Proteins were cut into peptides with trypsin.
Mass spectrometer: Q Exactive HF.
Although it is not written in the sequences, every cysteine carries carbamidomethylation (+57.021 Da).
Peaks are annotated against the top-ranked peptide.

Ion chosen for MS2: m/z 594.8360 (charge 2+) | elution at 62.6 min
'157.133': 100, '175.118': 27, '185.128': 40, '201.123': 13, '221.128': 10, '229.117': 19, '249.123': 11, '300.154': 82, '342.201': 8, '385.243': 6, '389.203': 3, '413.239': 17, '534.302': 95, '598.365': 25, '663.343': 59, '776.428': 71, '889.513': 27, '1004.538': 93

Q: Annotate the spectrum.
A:
- y1, 175.118
- y4, 534.302
- y5, 663.343
- y6, 776.428
- y7, 889.513
- y8, 1004.538
- b2, 185.128
- b3, 300.154
- b4, 413.239
- a2, 157.133
- a4, 385.243
- int ID-CO, 201.123
- int ID, 229.117
- int IDL, 342.201

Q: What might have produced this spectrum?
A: AIDLLEPYVR (confidence 0.99)

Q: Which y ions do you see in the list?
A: y1, y4, y5, y6, y7 and y8.

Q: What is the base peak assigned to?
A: The ion at m/z 157.133 is a2, corresponding to the first 2 residues (AI), charge 1+, minus CO.

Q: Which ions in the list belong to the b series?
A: b2, b3 and b4.

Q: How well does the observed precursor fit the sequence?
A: Referenced to the computed m/z of 594.8348, the error is +2.0 ppm.